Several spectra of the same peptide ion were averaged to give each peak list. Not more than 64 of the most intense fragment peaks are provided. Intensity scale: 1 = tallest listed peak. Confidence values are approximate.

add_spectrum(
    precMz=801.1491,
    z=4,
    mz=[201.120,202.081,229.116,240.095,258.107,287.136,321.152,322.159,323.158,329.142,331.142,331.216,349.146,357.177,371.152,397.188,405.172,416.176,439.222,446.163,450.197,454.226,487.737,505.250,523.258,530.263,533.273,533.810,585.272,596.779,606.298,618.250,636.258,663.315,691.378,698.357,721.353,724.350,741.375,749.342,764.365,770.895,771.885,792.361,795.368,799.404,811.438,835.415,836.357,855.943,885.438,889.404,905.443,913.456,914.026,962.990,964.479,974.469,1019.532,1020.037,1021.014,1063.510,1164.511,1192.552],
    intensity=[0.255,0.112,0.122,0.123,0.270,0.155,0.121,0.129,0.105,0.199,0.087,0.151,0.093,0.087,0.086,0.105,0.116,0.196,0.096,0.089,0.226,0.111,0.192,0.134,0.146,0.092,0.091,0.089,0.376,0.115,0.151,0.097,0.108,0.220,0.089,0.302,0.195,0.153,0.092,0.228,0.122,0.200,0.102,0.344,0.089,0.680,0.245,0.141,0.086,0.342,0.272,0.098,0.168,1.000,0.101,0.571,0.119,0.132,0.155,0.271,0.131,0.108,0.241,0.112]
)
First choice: GGAYTGEISAEQLVDIGC(+57.02)QWVILGHSERR
ID confidence: almost certain
Mods: carbamidomethylation on C18; Calculated mass: 3200.5673 Da; Intensity explained: 57%; Order not fixed by the main ion series: G1-Y4, G6-E7, A10-Q12, C18-W20, V21-L23, G24-E27
Annotation: int IS 201.120, int DI 229.116, int EQ-H2O 240.095, int EQ 258.107, a_4 321.152, int AEQ 329.142, b_4-H2O 331.142, y_2 331.216, b_4 349.146, int SAEQ 416.176, int DIGC(+57.02) 446.163, b_5 450.197, y_4-NH3 530.263, y_13+++ 533.273, y_9++ 533.810, b_7-H2O 618.250, b_7 636.258, a_8 721.353, y_6-NH3 724.350, y_6 741.375, b_8 749.342, y_12++ 770.895, y_13++ 799.404, b_9 836.357, y_14++ 855.943, b_10-H2O 889.404, y_15++ 913.456, y_16++ 962.990, y_17++ 1019.532, y_17++ isotope 1020.037, b_12 1164.511

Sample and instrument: In terms of species, the sample is from Zea mays. Fragmentation used: CID.